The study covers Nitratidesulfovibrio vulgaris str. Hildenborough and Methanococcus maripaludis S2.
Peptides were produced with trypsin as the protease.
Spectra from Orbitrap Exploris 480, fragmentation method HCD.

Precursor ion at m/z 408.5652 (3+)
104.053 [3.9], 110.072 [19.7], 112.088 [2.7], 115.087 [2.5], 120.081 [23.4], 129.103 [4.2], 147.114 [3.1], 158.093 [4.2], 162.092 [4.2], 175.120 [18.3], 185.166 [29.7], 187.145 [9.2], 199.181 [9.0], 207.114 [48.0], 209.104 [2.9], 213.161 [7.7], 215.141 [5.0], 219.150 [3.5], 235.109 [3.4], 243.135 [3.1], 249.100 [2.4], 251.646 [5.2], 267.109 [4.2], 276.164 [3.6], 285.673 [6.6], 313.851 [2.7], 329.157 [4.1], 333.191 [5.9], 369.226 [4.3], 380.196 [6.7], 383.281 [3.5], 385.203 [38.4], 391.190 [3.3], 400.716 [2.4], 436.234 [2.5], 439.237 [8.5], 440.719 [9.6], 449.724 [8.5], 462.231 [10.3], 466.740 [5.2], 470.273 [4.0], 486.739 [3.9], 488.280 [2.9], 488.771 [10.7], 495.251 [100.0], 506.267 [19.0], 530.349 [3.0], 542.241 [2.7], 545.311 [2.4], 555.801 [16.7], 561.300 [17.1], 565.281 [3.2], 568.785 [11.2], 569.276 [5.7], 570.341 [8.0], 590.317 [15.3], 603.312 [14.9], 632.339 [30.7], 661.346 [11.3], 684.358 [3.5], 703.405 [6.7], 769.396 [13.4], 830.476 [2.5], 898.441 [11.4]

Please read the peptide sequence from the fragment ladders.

A precursor at m/z 408.5652 with charge 3+ means a neutral mass of 1222.674 Da.

y ladder as read from the C-terminus, with water plus a proton (19.018) as the base:
y1 175.120: +156.102 = R
y2 276.164: +101.044 = T
y3 333.191: +57.027 = G
y4 462.231: +129.040 = E
y5 561.300: +99.069 = V
y6 632.339: +71.039 = A
y7 769.396: +137.057 = H
y8 898.441: +129.045 = E
From the final y ion to the full peptide (MH+): 325.24 = a stretch of undetermined residues

The steps fix (325.24 Da)EHAVEGTR, where a mass stands for residues that they leave open.

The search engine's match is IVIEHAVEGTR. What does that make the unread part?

IVI accounts for the 325.24 gap (calc. 325.237).
Peptide mass: 1222.667 Da (calculated).

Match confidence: very strong, 99%
What each peak is:
imm(H) 110.07
imm(R-17) 112.09
y1-17 158.09
y1 175.12
a2 185.17
b2 213.16
y2 276.16
y3 333.19
internal IEH 380.20
y7^2 385.20
y8-18^2 440.72
y8^2 449.72
y4 462.23
y9^2 506.27
y10^2 555.80
y5 561.30
y6 632.34
y7 769.40
y8 898.44